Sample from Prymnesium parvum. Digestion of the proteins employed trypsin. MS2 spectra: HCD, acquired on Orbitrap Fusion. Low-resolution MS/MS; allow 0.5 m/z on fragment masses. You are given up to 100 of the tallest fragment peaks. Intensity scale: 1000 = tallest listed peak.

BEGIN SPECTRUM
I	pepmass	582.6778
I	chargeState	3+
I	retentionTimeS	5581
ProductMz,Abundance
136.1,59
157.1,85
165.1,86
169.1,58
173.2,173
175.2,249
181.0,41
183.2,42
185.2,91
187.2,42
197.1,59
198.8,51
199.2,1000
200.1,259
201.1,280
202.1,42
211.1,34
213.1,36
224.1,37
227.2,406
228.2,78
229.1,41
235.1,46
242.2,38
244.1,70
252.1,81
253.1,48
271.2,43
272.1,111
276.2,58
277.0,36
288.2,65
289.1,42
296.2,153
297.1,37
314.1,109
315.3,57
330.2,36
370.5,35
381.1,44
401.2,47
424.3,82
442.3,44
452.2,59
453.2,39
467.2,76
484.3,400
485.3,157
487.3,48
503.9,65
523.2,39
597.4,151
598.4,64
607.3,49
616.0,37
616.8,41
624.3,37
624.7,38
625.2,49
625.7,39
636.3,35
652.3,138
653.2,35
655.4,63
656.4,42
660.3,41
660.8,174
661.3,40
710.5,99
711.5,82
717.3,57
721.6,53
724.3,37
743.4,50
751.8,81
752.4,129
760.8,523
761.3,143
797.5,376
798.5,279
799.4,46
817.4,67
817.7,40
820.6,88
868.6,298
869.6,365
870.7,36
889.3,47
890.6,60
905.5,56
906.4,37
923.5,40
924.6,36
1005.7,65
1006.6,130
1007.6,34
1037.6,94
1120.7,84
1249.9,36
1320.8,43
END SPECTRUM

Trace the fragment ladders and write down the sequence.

The 3+ precursor ion, m/z 582.6778, has neutral mass 1745.012 Da.

Series: y; read from: C-terminus; start: water plus a proton (19.018):
y1 175.2: +156.2 = R
y2 288.2: +113.0 = L/I
y4 484.3: +196.1 = maybe P + V; order not shown
y5 597.4: +113.1 = L/I
y6 710.5: +113.1 = L/I
y7 797.5: +87.0 = S
y8 868.6: +71.1 = A
y9 1005.7: +137.1 = H
Spacing between the final y ion and MH+: 740.3 = an unresolved gap

b series, N-terminal end first, starting from the mass of a proton (1.007):
b2 227.2: +226.2 = maybe E + P, or L/I + L/I; order not shown
b3 314.1: +86.9 = S

Given the precursor mass, the b ion at 314.1 and the y ion at 1005.7 break bonds that are 427.2 apart: an unresolved gap

Together the steps give {226.2}S{427.2}HASLL{196.1}LR, with each open stretch written as its mass. Mass does not tell L from I, so L stands for either.

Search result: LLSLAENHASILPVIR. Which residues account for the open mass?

The gap of 226.2 is LL, calculated 226.168.
The gap of 427.2 is LAEN, calculated 427.207.
The gap of 196.1 is PV, calculated 196.121.
Whole peptide: calculated 1745.020 Da, measured 1745.012.

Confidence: near certain, 99%
Ion assignments: y1 (175.2), y2 (288.2), y4 (484.3), y5 (597.4), y6 (710.5), y7 (797.5), y8 (868.6), y9 (1005.7), y12(2+) (660.8), y14(2+) (760.8), b2 (227.2), b3 (314.1), y1-H2O (157.1), b3-H2O (296.2), a2 (199.2), y4 M+1 (485.3), y5 M+1 (598.4)